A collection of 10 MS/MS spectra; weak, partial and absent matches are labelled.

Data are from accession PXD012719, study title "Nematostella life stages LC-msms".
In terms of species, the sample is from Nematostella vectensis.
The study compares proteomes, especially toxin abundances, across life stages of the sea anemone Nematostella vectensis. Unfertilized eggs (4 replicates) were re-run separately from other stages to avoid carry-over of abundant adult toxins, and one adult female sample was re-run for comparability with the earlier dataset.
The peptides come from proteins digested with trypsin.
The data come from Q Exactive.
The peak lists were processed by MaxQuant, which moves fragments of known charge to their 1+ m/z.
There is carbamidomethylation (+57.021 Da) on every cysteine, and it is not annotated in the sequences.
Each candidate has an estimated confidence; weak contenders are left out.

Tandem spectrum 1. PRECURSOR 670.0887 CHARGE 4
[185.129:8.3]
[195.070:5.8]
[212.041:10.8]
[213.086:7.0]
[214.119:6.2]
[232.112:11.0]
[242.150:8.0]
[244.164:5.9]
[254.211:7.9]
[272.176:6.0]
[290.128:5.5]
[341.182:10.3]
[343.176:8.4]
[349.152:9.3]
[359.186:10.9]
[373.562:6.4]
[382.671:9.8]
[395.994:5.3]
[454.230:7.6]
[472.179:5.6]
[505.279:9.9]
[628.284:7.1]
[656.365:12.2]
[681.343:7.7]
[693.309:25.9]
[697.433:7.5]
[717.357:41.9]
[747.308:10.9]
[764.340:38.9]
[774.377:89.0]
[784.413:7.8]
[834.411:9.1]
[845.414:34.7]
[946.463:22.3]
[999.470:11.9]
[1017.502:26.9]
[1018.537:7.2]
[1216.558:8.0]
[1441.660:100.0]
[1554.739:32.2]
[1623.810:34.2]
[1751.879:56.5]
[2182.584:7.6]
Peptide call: FSNMVNAIGAETIQAIATAGPDMQVK
Confidence: 0.90
Theoretical neutral mass: 2676.3251 Da
Precursor error: +0.2 ppm
Backbone bonds with an ion: 9 of 25
Residues whose order the peaks leave open: F1-N3, M4-N6, I8-I16, P21-D22, M23-K26
Ions assigned:
505.279 → y4
717.357 → y6
359.186 → y6 2+
774.377 → y7
845.414 → y8
946.463 → y9
1017.502 → y10
349.152 → b3
693.309 → b6
764.340 → b7
747.308 → b7-NH3
185.129 → AI internal
213.086 → PD internal
214.119 → VN internal
242.150 → IQ internal

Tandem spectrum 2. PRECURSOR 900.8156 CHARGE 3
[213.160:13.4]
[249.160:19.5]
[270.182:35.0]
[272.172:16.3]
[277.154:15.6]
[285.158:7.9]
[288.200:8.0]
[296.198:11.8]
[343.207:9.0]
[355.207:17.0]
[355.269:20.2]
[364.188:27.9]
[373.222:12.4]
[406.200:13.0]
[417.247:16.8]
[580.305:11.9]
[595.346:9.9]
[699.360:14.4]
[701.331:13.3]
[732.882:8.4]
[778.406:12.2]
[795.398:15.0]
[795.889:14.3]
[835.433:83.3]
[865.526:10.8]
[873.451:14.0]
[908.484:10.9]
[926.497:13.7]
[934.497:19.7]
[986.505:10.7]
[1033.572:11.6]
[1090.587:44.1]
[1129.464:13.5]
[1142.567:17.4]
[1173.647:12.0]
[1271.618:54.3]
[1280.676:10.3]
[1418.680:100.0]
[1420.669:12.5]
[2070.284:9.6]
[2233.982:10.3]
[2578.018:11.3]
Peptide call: VEAVTIIETPPMMVVGVVGYIETPR
Confidence: 0.90
Theoretical neutral mass: 2699.4278 Da
Precursor error: -1.0 ppm
Backbone bonds with an ion: 7 of 24
Residues whose order the peaks leave open: V1-V15, Y20-E22, P24-R25
Ions assigned:
272.172 → y2
373.222 → y3
778.406 → y6
835.433 → y7
934.497 → y8
1033.572 → y9
1090.587 → y10
355.207 → y3-H2O
595.346 → b6-H2O
406.200 → YIE internal

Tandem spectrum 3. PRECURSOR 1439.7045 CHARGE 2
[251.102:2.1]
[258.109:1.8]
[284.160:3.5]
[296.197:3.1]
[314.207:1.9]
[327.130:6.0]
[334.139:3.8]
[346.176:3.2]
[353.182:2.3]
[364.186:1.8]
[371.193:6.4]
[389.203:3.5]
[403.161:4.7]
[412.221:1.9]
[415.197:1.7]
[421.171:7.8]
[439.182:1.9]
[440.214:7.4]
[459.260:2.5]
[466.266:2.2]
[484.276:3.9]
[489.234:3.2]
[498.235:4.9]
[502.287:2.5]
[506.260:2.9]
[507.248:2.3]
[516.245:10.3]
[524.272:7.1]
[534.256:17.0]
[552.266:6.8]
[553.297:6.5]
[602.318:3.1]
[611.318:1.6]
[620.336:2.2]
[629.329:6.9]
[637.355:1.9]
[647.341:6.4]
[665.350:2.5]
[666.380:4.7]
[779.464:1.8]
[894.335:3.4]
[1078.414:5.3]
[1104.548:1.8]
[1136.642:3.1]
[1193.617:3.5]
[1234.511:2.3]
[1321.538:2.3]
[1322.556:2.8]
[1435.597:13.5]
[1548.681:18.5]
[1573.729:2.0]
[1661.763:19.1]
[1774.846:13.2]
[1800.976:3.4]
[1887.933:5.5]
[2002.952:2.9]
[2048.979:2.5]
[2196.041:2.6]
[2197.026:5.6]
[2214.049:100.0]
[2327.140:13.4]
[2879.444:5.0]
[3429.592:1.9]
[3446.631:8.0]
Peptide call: YSTSIIPNDIIILNSRPSPEEEEDF
Confidence: 0.99
Theoretical neutral mass: 2877.3920 Da
Precursor error: +0.9 ppm
Backbone bonds with an ion: 13 of 24
Protein match: Single-stranded DNA-binding protein, mitochondrial (NEMVEDRAFT_v1g211253, A7SEZ5)
Species: Nematostella vectensis
Residues whose order the peaks leave open: Y1-S2, T3-S4, P7-N8, N14-S15, P17-S18, P19-F25
Ions assigned:
894.335 → y7
1078.414 → y9
1234.511 → y10
1435.597 → y12
1548.681 → y13
1661.763 → y14
1774.846 → y15
1887.933 → y16
2002.952 → y17
2214.049 → y19
2327.140 → y20
251.102 → b2
439.182 → b4
552.266 → b5
665.350 → b6
1104.548 → b10
1800.976 → b16
2196.041 → y19-H2O
2197.026 → y19-NH3
334.139 → b3-H2O
421.171 → b4-H2O
534.256 → b5-H2O
647.341 → b6-H2O
524.272 → a5
637.355 → a6
296.197 → SII-H2O internal
314.207 → SII internal
327.130 → PND internal
389.203 → STSI internal
440.214 → IPND internal
553.297 → PNDII internal
666.380 → PNDIII internal

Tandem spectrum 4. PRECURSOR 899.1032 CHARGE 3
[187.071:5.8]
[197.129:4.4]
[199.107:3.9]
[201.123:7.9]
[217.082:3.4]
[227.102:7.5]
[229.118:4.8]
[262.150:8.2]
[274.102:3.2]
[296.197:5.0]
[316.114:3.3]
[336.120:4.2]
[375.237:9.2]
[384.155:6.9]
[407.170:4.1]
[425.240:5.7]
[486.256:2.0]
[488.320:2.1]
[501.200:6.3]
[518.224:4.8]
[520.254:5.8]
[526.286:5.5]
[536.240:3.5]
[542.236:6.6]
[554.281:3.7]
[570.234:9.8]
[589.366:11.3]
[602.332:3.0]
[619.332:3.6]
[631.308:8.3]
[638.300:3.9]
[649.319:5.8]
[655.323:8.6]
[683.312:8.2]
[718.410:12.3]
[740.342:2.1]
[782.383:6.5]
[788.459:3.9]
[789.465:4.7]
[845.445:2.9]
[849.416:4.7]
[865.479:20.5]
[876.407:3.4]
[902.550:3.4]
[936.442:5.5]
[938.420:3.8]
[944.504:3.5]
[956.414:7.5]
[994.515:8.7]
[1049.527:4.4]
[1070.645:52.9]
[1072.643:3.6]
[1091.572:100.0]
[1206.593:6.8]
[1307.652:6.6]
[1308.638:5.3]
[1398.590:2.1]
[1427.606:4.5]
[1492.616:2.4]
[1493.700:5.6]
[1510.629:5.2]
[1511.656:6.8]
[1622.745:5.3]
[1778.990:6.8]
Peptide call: SLGYDLPVVEEGETDPEFETILSR
Confidence: 0.99
Theoretical neutral mass: 2694.2912 Da
Precursor error: -1.3 ppm
Backbone bonds with an ion: 17 of 23
Protein match: EF-hand domain-containing protein (NEMVEDRAFT_v1g153193, A8DV03)
Species: Nematostella vectensis
Residues whose order the peaks leave open: S1-L2, G3-D5, P7-V8, G12-E13, S23-R24
Ions assigned:
262.150 → y2
375.237 → y3
488.320 → y4
589.366 → y5
718.410 → y6
865.479 → y7
994.515 → y8
1091.572 → y9
1206.593 → y10
1307.652 → y11
1493.700 → y13
1622.745 → y14
876.407 → y15 2+
201.123 → b2
536.240 → b5
649.319 → b6
845.445 → b8
944.504 → b9
518.224 → b5-H2O
631.308 → b6-H2O
187.071 → EG internal
197.129 → PV internal
199.107 → PE-CO internal
217.082 → TD internal
227.102 → PE internal
229.118 → DL internal
296.197 → PVV internal
316.114 → EEG internal
336.120 → GYD internal
425.240 → DLPV internal
554.281 → PVVEE internal

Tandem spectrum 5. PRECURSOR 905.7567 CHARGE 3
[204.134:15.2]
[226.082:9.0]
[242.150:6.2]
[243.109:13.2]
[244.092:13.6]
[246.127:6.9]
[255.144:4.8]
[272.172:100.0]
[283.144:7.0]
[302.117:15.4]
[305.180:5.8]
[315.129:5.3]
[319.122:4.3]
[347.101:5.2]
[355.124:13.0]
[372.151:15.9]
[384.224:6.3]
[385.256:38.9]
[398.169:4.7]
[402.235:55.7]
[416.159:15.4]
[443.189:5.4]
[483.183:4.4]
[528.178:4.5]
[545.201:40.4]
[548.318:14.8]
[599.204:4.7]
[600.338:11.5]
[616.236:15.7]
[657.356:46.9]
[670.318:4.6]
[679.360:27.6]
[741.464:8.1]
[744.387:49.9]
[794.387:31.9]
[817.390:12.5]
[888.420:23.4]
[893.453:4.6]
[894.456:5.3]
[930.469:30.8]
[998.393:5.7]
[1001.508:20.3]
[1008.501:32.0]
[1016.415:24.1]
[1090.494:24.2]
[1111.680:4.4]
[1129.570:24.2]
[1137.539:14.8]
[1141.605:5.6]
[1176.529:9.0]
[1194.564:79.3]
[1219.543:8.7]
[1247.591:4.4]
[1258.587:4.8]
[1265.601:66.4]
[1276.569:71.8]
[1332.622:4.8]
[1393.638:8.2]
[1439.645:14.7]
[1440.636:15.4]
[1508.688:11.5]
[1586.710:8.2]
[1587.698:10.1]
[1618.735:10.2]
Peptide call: AKGYSYFALQFYGECWSGPTPTGK
Confidence: 0.99
Theoretical neutral mass: 2714.2475 Da
Precursor error: +0.3 ppm
Backbone bonds with an ion: 17 of 23
Protein match: Uncharacterized protein (NEMVEDRAFT_v1g243529, A7S8B2)
Species: Nematostella vectensis
Residues whose order the peaks leave open: A1-K2, G3-Y6, P19-T20, G23-K24
Ions assigned:
204.134 → y2
305.180 → y3
402.235 → y4
600.338 → y6
657.356 → y7
744.387 → y8
930.469 → y9
1090.494 → y10
1219.543 → y11
1276.569 → y12
1439.645 → y13
1586.710 → y14
1258.587 → y22 2+
670.318 → b6
817.390 → b7
888.420 → b8
1001.508 → b9
1129.570 → b10
384.224 → y4-H2O
347.101 → GEC internal
398.169 → SYF internal
1440.636 → y13 13C

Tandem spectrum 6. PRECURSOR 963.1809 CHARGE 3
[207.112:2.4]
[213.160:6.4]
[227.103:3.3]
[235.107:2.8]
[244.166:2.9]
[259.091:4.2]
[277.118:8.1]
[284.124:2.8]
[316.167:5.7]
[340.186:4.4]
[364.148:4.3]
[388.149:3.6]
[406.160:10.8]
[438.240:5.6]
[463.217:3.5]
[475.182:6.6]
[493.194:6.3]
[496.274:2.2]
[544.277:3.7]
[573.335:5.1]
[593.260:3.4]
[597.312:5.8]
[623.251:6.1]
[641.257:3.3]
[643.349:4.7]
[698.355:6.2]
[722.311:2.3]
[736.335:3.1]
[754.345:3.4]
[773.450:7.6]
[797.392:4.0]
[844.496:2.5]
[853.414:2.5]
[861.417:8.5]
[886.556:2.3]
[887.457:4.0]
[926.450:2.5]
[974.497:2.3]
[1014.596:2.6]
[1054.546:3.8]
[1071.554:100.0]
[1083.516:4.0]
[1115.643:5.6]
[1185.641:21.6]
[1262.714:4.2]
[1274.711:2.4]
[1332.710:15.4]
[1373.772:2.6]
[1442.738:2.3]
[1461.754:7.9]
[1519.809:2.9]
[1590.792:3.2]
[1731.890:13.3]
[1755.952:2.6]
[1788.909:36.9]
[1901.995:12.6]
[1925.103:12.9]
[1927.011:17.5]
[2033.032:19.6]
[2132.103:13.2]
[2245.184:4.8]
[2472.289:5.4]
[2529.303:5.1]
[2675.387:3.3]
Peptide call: VIFGPELVMLGPDEQFTQLSISGGKPK
Confidence: 0.99
Theoretical neutral mass: 2886.5201 Da
Precursor error: +0.3 ppm
Backbone bonds with an ion: 14 of 26
Residues whose order the peaks leave open: V1-I2, F3-E6, P12-D13, E14-Q15, Q18-L19, S20-I21, S22-K25, P26-K27
Ions assigned:
244.166 → y2
573.335 → y6
773.450 → y8
1014.596 → y10
1115.643 → y11
1262.714 → y12
1519.809 → y14
1731.890 → y16
1788.909 → y17
1901.995 → y18
2033.032 → y19
2132.103 → y20
2245.184 → y21
2675.387 → y25
213.160 → b2
643.349 → b6
284.124 → GPE internal
340.186 → PEL internal

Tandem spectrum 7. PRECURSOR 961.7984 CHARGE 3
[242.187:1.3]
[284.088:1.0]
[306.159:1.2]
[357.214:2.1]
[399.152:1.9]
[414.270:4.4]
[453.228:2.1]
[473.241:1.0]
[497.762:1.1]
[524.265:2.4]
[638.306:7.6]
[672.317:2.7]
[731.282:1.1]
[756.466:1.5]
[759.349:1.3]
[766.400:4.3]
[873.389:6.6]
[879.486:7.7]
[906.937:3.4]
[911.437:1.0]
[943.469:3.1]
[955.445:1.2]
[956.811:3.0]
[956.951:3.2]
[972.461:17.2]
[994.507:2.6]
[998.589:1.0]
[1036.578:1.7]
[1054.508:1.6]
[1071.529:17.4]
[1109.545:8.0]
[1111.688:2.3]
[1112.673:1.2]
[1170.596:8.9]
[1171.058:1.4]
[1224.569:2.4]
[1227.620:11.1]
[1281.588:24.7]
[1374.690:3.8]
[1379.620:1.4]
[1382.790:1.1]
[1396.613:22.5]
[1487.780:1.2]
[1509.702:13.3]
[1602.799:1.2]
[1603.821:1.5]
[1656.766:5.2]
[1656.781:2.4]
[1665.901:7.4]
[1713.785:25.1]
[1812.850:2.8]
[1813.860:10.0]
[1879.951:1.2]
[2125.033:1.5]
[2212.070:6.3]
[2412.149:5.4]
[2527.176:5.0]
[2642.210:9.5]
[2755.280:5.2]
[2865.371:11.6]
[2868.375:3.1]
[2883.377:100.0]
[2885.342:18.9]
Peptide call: KLDDAESNVVVGFLDGDDDLKNAFMR
Confidence: 0.99
Theoretical neutral mass: 2882.3756 Da
Precursor error: -0.8 ppm
Backbone bonds with an ion: 24 of 25
Protein match: Protein disulfide-isomerase (NEMVEDRAFT_v1g218982, A7SXD7)
Species: Nematostella vectensis
Residues whose order the peaks leave open: M25-R26
Ions assigned:
306.159 → y2
453.228 → y3
524.265 → y4
638.306 → y5
766.400 → y6
879.486 → y7
994.507 → y8
497.762 → y8 2+
1109.545 → y9
1224.569 → y10
1281.588 → y11
1396.613 → y12
1509.702 → y13
1656.766 → y14
1713.785 → y15
1812.850 → y16
906.937 → y16 2+
2125.033 → y19
2212.070 → y20
1171.058 → y21 2+
2412.149 → y22
2527.176 → y23
2642.210 → y24
2755.280 → y25
242.187 → b2
357.214 → b3
672.317 → b6
759.349 → b7
873.389 → b8
972.461 → b9
1071.529 → b10
1170.596 → b11
1227.620 → b12
1374.690 → b13
1487.780 → b14
1602.799 → b15
955.445 → b9-NH3
1054.508 → b10-NH3
2883.377 → p

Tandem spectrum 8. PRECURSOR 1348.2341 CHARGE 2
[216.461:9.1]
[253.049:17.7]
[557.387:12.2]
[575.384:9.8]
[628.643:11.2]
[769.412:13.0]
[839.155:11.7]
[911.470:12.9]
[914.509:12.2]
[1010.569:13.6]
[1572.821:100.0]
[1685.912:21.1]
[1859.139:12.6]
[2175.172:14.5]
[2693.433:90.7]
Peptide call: VIAQEEVGALLPEVQEAVGDLALFGK
Confidence: 0.60
Ions assigned:
1572.821 → y15
1685.912 → y16
769.412 → b7
1010.569 → b10

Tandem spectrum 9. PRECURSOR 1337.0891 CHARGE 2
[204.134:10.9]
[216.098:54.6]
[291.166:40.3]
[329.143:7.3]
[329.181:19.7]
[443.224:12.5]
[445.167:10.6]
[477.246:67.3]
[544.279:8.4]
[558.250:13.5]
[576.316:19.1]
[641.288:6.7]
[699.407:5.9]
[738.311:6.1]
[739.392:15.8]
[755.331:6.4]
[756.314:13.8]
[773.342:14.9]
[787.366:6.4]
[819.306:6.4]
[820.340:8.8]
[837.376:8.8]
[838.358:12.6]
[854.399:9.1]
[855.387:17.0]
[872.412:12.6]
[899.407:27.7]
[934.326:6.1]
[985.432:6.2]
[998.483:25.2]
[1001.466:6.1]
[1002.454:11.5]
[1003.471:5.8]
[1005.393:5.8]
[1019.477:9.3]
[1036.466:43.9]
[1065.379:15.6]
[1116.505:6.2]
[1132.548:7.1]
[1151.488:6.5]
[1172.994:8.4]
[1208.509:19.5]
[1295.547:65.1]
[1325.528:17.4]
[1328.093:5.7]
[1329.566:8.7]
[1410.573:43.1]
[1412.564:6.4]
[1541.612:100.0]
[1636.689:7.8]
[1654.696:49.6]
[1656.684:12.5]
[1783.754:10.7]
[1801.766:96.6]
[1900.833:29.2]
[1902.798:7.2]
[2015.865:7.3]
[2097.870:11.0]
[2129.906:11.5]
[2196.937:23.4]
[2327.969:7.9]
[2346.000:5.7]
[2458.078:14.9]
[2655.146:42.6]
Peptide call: SQLNTNDVFIMDSGDHCYVWSGK
Confidence: 0.99
Theoretical neutral mass: 2672.1635 Da
Precursor error: +0.0 ppm
Backbone bonds with an ion: 19 of 22
Protein match: Gelsolin-like domain-containing protein (NEMVEDRAFT_v1g98719, A7RZ87)
Species: Nematostella vectensis
Residues whose order the peaks leave open: S1-Q2, C17-Y18, G22-K23
Ions assigned:
204.134 → y2
291.166 → y3
477.246 → y4
576.316 → y5
899.407 → y7
1036.466 → y8
1151.488 → y9
1208.509 → y10
1295.547 → y11
1410.573 → y12
1541.612 → y13
1654.696 → y14
1801.766 → y15
1900.833 → y16
2015.865 → y17
2129.906 → y18
1172.994 → y20 2+
2458.078 → y21
216.098 → b2
329.181 → b3
443.224 → b4
773.342 → b7
872.412 → b8
1019.477 → b9
2097.870 → b18
2196.937 → b19
1636.689 → y14-H2O
1783.754 → y15-H2O
2327.969 → y20-NH3
641.288 → b6-NH3
755.331 → b7-H2O
756.314 → b7-NH3
854.399 → b8-H2O
855.387 → b8-NH3
1001.466 → b9-H2O
1002.454 → b9-NH3
1328.093 → p-H2O 2+
329.143 → NDV internal
445.167 → NTND internal

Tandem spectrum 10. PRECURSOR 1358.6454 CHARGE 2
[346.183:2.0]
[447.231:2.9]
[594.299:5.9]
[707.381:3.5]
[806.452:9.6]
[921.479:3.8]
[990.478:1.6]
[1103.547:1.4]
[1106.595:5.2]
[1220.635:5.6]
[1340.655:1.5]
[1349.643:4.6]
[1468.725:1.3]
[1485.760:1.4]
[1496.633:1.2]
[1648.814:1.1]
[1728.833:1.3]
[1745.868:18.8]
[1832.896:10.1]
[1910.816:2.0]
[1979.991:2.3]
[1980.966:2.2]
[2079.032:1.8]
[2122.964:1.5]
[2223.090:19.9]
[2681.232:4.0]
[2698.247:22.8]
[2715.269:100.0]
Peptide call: YSQDGSVFSPYQHNGKDVIFTGNR
Confidence: 0.99
Theoretical neutral mass: 2715.2677 Da
Precursor error: +3.1 ppm
Backbone bonds with an ion: 15 of 23
Protein match: Uncharacterized protein (NEMVEDRAFT_v1g247592, A7SV43)
Species: Nematostella vectensis
Residues whose order the peaks leave open: Y1-D4, G5-S6, Q12-H13, G15-K16, G22-R24
Ions assigned:
346.183 → y3
447.231 → y4
594.299 → y5
707.381 → y6
806.452 → y7
921.479 → y8
1106.595 → y10
1220.635 → y11
1485.760 → y13
1648.814 → y14
1745.868 → y15
1832.896 → y16
1979.991 → y17
990.478 → y17 2+
2079.032 → y18
2223.090 → y20
1496.633 → b13
1910.816 → b17
2122.964 → b19
1340.655 → y12-NH3
1468.725 → y13-NH3
1728.833 → y15-NH3
1103.547 → y20-NH3 2+
1349.643 → p-H2O 2+